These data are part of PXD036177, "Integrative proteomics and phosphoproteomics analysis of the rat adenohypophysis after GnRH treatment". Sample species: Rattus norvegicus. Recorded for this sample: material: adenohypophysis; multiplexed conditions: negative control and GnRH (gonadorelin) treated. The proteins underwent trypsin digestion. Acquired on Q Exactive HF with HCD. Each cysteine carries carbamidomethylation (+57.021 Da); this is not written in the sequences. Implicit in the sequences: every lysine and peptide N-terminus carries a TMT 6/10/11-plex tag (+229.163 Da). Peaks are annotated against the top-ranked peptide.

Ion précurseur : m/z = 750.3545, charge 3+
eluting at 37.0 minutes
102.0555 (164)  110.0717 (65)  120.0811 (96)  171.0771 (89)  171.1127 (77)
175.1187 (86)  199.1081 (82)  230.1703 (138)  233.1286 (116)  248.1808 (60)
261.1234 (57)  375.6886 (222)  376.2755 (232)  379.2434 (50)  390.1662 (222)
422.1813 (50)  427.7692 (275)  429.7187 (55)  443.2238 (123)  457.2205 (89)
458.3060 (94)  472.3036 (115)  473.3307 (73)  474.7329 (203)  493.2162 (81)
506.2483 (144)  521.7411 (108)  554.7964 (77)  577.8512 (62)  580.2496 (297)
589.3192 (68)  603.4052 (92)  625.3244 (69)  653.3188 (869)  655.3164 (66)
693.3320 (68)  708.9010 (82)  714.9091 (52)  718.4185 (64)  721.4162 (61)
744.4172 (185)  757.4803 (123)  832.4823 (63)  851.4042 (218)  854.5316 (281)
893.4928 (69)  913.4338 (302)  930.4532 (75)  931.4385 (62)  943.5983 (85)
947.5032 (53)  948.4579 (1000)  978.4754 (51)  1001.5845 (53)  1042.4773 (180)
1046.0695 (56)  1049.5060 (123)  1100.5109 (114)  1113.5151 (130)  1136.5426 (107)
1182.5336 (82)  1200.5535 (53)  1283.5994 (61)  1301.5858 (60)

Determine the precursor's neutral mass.
The expression (m/z − 1.00728) × 3 evaluates to 2248.042 Da.

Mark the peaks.
175.1187 is y1 +R, 422.1813 is y3 +SC, 493.2162 is y4 +A, 580.2496 is y5 +S, 693.3320 is y6 +I, 851.4042 is y8 +TG, 948.4579 is y9 +P, 474.7329 is y9²⁺, 1049.5060 is y10 +T, 1136.5426 is y11 +S, 506.2483 is b2 +EM(ox), 653.3188 is b3 +F, 913.4338 is b5 +PY, 1042.4773 is b6 +E, 1113.5151 is b7 +A, 1200.5535 is b8 +S, 1301.5858 is b9 +T, 930.4532 is y9-H2O, 931.4385 is y9-NH3, 589.3192 is b3-CH4SO, 978.4754 is b6-CH4SO, 1182.5336 is b8-H2O, 1283.5994 is b9-H2O, 625.3244 is a3, 171.1127 is internal GI, 199.1081 is internal TP, 233.1286 is internal PY-CO, 261.1234 is internal PY, 390.1662 is internal PYE, 102.0555 is imm(E), 120.0811 is imm(F), 230.1703 is whole tag

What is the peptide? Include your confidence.
EM(ox)FPYEASTPTGISASCR, probability 99%